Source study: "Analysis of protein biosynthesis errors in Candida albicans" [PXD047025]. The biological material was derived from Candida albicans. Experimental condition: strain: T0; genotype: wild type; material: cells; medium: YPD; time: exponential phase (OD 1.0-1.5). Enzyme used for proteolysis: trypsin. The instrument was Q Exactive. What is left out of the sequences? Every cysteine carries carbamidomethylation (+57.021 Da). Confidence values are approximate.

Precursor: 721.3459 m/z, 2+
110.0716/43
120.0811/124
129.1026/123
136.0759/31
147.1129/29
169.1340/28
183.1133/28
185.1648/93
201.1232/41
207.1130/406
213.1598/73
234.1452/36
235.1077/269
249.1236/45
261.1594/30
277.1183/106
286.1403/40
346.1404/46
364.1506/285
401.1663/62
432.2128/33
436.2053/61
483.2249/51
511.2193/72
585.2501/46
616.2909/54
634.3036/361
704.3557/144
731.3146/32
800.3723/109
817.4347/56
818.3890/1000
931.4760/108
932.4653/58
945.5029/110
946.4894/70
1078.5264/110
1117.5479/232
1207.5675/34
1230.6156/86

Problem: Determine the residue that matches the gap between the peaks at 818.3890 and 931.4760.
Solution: gap=113.0870; residue=leucine or isoleucine (L/I); residue mass=113.0841

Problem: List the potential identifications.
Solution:
* SFEFLPSPTSDSK (near certain, 99%)

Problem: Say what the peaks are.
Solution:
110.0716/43 none
120.0811/124 F immonium
129.1026/123 y1-H2O
136.0759/31 none
147.1129/29 y1
169.1340/28 none
183.1133/28 none
185.1648/93 none
201.1232/41 none
207.1130/406 a2
213.1598/73 none
234.1452/36 y2
235.1077/269 b2
249.1236/45 internal FE-CO
261.1594/30 internal FL
277.1183/106 internal FE
286.1403/40 internal SPT
346.1404/46 b3-H2O
364.1506/285 b3
401.1663/62 internal PTSD
432.2128/33 none
436.2053/61 y4
483.2249/51 a4
511.2193/72 b4
585.2501/46 internal PSPTSD
616.2909/54 y6-H2O
634.3036/361 y6
704.3557/144 none
731.3146/32 none
800.3723/109 y8-H2O
817.4347/56 none
818.3890/1000 y8
931.4760/108 y9
932.4653/58 none
945.5029/110 none
946.4894/70 none
1078.5264/110 none
1117.5479/232 none
1207.5675/34 none
1230.6156/86 none

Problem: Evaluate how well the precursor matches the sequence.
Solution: The error is 0.0 ppm relative to the theoretical m/z of 721.3459.